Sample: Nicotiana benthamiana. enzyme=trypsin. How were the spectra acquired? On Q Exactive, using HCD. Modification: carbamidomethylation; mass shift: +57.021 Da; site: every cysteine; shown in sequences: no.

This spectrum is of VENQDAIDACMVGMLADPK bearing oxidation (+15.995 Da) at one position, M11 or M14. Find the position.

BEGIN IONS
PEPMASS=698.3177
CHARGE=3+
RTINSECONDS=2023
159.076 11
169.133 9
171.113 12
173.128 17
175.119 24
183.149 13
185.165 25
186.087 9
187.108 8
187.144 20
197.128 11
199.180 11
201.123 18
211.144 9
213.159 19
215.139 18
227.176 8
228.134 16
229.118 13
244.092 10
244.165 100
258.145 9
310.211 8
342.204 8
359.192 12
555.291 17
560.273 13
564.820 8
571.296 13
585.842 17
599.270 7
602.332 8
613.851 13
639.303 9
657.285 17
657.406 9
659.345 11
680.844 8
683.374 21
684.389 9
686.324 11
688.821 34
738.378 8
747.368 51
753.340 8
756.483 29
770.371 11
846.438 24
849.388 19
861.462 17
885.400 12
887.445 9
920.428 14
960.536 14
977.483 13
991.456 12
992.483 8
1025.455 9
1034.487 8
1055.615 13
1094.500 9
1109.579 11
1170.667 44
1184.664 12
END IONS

Ion(s) y(7) at 747.368 and y(8) at 846.438: match for M14, no match for M11. Localized to M14: VENQDAIDACMVGM[Oxidation]LADPK.

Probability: 99%
Ions assigned:
201.123: a(2)
229.118: b(2)
244.165: y(2)
359.192: y(3)
657.285: b(6)
683.374: y(7)-CH4SO
747.368: y(7)
753.340: b(7)-NH3
770.371: b(7)
846.438: y(8)
885.400: b(8)
977.483: y(9)